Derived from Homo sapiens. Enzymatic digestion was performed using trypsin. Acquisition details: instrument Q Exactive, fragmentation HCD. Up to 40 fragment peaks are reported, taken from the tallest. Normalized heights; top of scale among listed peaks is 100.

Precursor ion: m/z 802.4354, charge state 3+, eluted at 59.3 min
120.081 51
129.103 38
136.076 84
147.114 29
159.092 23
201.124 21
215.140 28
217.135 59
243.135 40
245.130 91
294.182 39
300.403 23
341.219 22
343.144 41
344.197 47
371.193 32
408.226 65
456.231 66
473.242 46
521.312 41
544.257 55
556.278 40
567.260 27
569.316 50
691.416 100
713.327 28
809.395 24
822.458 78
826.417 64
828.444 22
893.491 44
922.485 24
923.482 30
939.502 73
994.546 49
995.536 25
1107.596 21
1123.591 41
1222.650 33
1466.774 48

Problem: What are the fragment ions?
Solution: 147.114 = y1; 294.182 = y2; 408.226 = y3; 521.312 = y4; 691.416 = y6; 822.458 = y7; 893.491 = y8; 994.546 = y9; 1123.591 = y10; 1222.650 = y11; 1466.774 = y13; 243.135 = b2; 371.193 = b3; 713.327 = b6; 826.417 = b7; 939.502 = b8; 129.103 = y1-H2O; 809.395 = b7-NH3; 922.485 = b8-NH3; 215.140 = a2; 217.135 = int. PF-CO; 245.130 = int. PF; 341.219 = int. NLI; 343.144 = int. PMN; 344.197 = int. PFV; 456.231 = int. PMNL; 473.242 = int. PFVE; 569.316 = int. PMNLI; 120.081 = immonium F

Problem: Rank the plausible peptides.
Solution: LEQPMNLIPFVETAMGLLNFK
Probability: 90%

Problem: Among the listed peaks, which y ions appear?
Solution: y1, y2, y3, y4, y6, y7, y8, y9, y10, y11 and y13.

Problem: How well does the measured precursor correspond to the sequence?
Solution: Computed m/z 802.4251, giving +12.8 ppm error.